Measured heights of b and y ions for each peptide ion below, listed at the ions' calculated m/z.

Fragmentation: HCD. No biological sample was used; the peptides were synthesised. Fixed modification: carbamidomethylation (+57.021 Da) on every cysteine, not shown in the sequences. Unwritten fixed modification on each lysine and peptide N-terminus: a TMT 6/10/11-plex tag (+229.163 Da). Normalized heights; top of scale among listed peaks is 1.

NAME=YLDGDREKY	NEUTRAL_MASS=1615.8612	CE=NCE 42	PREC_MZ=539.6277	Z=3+
n mz height Ion
1 182.08 0.08 y1+
2 393.23 0.72 b1+
3 412.75 0.30 y4++
4 475.25 0.09 b6++
5 498.77 0.71 y6++
6 506.32 0.37 b2+
7 539.34 0.63 y2+
8 556.28 0.10 y7++
9 612.82 0.13 y8++
10 621.34 1.00 b3+
11 668.38 0.38 y3+
12 678.37 0.30 b4+
13 793.39 0.42 b5+
14 996.53 0.03 y6+
15 1078.54 0.08 b7+
16 1111.56 0.03 y7+
END

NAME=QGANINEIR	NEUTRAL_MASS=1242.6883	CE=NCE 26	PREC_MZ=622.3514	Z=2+
n mz height Ion
1 175.12 0.32 y1+
2 288.20 1.00 y2+
3 358.23 0.23 b1+
4 415.25 0.04 b2+
5 486.29 0.06 b3+
6 531.29 0.02 y4+
7 600.33 0.15 b4+
8 644.37 0.02 y5+
9 713.41 0.11 b5+
10 758.42 0.03 y6+
11 827.46 0.09 b6+
12 829.45 0.03 y7+
13 886.47 0.25 y8+
14 956.50 0.89 b7+
15 1069.58 0.19 b8+
END

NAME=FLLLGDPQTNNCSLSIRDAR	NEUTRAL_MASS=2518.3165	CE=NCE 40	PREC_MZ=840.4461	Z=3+
n mz height Ion
1 175.12 0.25 y1+
2 246.16 1.00 y2+
3 359.20 0.01 y6++
4 361.18 0.07 y3+
5 377.24 0.43 b1+
6 490.32 0.53 b2+
7 596.30 0.02 y10++
8 603.41 0.49 b3+
9 703.84 0.02 y12++
10 716.49 0.17 b4+
11 767.87 0.01 y13++
12 773.51 0.10 b5+
13 816.40 0.54 y14++
14 830.48 0.01 y7+
15 888.54 0.64 b6+
16 917.52 0.03 y8+
17 985.59 0.02 b7+
18 1077.55 0.02 y9+
19 1113.65 0.02 b8+
20 1137.59 0.03 b18++
END

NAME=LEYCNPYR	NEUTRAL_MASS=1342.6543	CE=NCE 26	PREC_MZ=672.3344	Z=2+
n mz height Ion
1 175.12 0.74 y1+
2 343.25 0.39 b1+
3 435.24 0.16 y3+
4 472.30 0.49 b2+
5 549.28 0.07 y4+
6 635.36 0.17 b3+
7 709.31 0.08 y5+
8 795.39 0.27 b4+
9 872.37 0.47 y6+
10 909.43 1.00 b5+
11 1001.41 0.63 y7+
12 1006.49 0.07 b6+
13 1169.55 0.50 b7+
END

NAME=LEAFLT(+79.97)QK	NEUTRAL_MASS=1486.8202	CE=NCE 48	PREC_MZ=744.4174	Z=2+
n mz height Ion
1 343.25 0.59 b1+
2 376.28 0.36 y1+
3 472.30 1.00 b2+
4 473.25 0.01 y5++
5 504.33 0.17 y2+
6 543.33 0.67 b3+
7 690.40 0.32 b4+
8 803.49 0.06 b5+
END

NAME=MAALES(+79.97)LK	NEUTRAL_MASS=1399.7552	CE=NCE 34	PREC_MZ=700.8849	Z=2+
n mz height Ion
1 361.21 0.51 b1+
2 376.28 1.00 y1+
3 432.25 0.42 b2+
4 489.36 0.45 y2+
5 503.28 0.49 b3+
6 616.37 0.53 b4+
7 656.36 0.07 y3+
8 745.41 0.24 b5+
END

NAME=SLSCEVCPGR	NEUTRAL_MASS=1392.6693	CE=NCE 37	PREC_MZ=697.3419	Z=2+
n mz height Ion
1 175.12 0.69 y1+
2 317.20 0.44 b1+
3 329.19 0.45 y3+
4 430.29 0.28 b2+
5 489.22 0.21 y4+
6 517.32 0.23 b3+
7 588.29 0.44 y5+
8 677.35 0.25 b4+
9 717.33 0.11 y6+
10 806.39 1.00 b5+
11 877.37 0.10 y7+
12 905.46 0.63 b6+
13 964.40 0.47 y8+
14 1065.49 0.41 b7+
15 1077.48 0.33 y9+
16 1219.56 0.21 b9+
END

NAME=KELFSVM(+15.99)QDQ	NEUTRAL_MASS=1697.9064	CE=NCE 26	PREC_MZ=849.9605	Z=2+
n mz height Ion
1 147.08 0.03 y1+
2 262.10 0.05 y2+
3 390.16 0.07 y3+
4 532.33 0.08 b5++
5 537.20 0.10 y4+
6 581.87 0.17 b6++
7 587.43 0.04 b1+
8 636.27 0.01 y5+
9 655.38 0.21 b7++
10 716.47 0.06 b2+
11 719.41 0.29 b8++
12 723.30 0.03 y6+
13 776.93 1.00 b9++
14 829.55 0.09 b3+
15 870.37 0.02 y7+
16 976.62 0.15 b4+
17 1063.66 0.12 b5+
18 1162.72 0.20 b6+
19 1309.76 0.10 b7+
20 1437.82 0.02 b8+
21 1552.84 0.02 b9+
END